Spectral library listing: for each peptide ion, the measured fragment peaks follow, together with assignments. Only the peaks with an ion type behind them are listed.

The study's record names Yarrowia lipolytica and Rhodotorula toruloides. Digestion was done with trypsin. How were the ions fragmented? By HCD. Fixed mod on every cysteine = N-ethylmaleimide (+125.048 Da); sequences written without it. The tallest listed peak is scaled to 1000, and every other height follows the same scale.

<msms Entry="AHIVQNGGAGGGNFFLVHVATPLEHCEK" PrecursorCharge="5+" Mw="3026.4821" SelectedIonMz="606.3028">
<MZ>110.070 115.049 120.080 129.065 129.102 147.112 172.071 183.149 209.103 211.143 229.094 237.135 258.145 286.114 322.187 332.183 352.179 360.693 380.201 380.693 389.204 421.255 490.728 504.212 583.299 602.706 632.322 641.279 694.836 708.345 720.385 727.352 744.368 760.376 770.312 777.403 800.917 874.449 883.405 947.986 980.453 1005.013 1033.520 1062.022 1081.507 1090.534 1152.539 1251.613 1388.668</MZ>
<intensity>236 102 454 79 117 92 221 149 475 99 138 220 293 151 461 103 274 383 109 121 337 303 571 148 251 163 167 260 619 130 95 188 355 477 238 792 299 1000 143 655 839 162 227 128 343 254 533 250 177</intensity>
<label>"Imm-H" "int(GG)" "Imm-F" "int(GA)" "y1-H2O" "y1" "int(NG)" "int(PL-CO)" "b2" "int(PL)" "int(NGG)" "int(VH)" "y2-H2O" "int(GGGN)" "b3" "b6++" "b7-NH3++" "b7++" "b8-H2O++" "b8-NH3++" "b8++" "b4" "y7++" "y3" "y14+++" "p-H2O^5" "y15+++" "y4" "y11++" "y18+++" "b7" "y19+++" "y12++" "b8-NH3" "y5" "b8" "y13++" "y14++" "y6" "y15++" "y7" "y16++" "y17++" "y18++" "y8" "y19++" "y9" "y10" "y11"</label>
</msms>
Confidence: 99%

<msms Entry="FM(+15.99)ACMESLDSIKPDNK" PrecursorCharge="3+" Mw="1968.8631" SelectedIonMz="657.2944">
<MZ>120.081 129.102 147.112 231.113 244.129 261.156 295.112 327.132 366.149 401.228 431.142 455.224 456.211 458.738 473.236 558.797 559.298 594.202 601.333 623.318 635.960 688.842 714.415 801.448 802.867 829.884 838.387 916.474 1029.566 1116.581 1245.637</MZ>
<intensity>993 432 144 395 99 941 927 82 213 114 91 76 91 76 1000 85 108 99 448 221 204 160 78 307 326 114 992 402 93 338 110</intensity>
<label>"Imm-F" "y1-H2O" "y1" "b2-CH4SO" "y2-NH3" "y2" "b2" "int(PDN)" "b3" "y7++" "int(ACM)" "y4-H2O" "y4-NH3" "y8++" "y4" "y10++" "y10++ iso1" "b4" "y5" "y11++" "p-CH4SO+++" "y12++" "y6" "y7" "y13++" "y14-NH3++" "y14++" "y8" "y9" "y10" "y11"</label>
</msms>
Confidence: 99%

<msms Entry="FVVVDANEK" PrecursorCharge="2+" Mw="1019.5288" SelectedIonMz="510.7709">
<MZ>120.080 129.102 130.086 147.112 171.149 199.144 219.149 247.144 258.144 314.171 346.213 373.171 387.703 390.198 400.185 430.157 461.235 576.262 675.330 756.392 757.368 774.397 873.464</MZ>
<intensity>400 43 17 41 71 40 771 379 16 15 60 24 13 49 11 14 111 231 386 16 17 1000 76</intensity>
<label>"Imm-F" "y1-H2O" "y1-NH3" "y1" "int(VV-CO)" "int(VV)" "a2" "b2" "y2-H2O" "int(VVD)" "b3" "y3-NH3" "y7++" "y3" "int(VDAN)" "int(DANE)" "y4" "y5" "y6" "y7-H2O" "y7-NH3" "y7" "y8"</label>
</msms>
Confidence: 99%

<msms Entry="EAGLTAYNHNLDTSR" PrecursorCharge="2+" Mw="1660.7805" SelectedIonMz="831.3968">
<MZ>110.070 136.075 143.118 171.112 173.091 175.117 183.075 201.086 215.137 240.096 252.108 254.148 258.107 262.150 272.159 343.197 353.182 363.197 371.190 421.705 454.228 472.238 478.224 515.278 525.265 543.276 551.751 560.262 587.265 591.307 595.780 637.789 646.304 688.327 702.846 705.352 706.342 722.843 731.355 758.359 766.875 822.392 842.411 939.427 956.453 957.443 1071.486 1102.493 1119.516 1166.553 1172.537 1173.523 1184.570 1190.552 1273.585 1274.575 1282.573 1291.602 1299.594 1400.628 1461.705</MZ>
<intensity>17 17 23 13 57 53 110 35 19 37 27 23 181 48 49 135 33 304 46 17 117 44 92 17 82 62 18 71 29 88 124 21 326 37 82 227 41 35 279 22 148 1000 337 62 490 69 43 46 533 18 22 49 47 475 28 58 20 546 110 16 61</intensity>
<label>"Imm-H" "Imm-Y" "int(GL-CO)" "int(GL)" "a2" "y1" "b2-H2O" "b2" "int(LT)" "b3-H2O" "int(NH)" "int(GLT-H2O)" "b3" "y2" "int(GLT)" "a4" "b4-H2O" "y3" "b4" "y7++" "b5-H2O" "b5" "y4" "a6" "b6-H2O" "b6" "y9-NH3++" "y9++" "y10-NH3++" "y5" "y10++" "y11-NH3++" "y11++" "b7-H2O" "y12++" "y6" "b7" "y13-NH3++" "y13++" "y14-NH3++" "y14++" "p-H2O++" "y7" "b9-H2O" "y8" "b9" "b10" "y9-NH3" "y9" "b11-H2O" "y10-H2O" "y10-NH3" "b11" "y10" "y11-H2O" "y11-NH3" "b12-NH3" "y11" "b12" "b13" "y13"</label>
</msms>
Confidence: 99%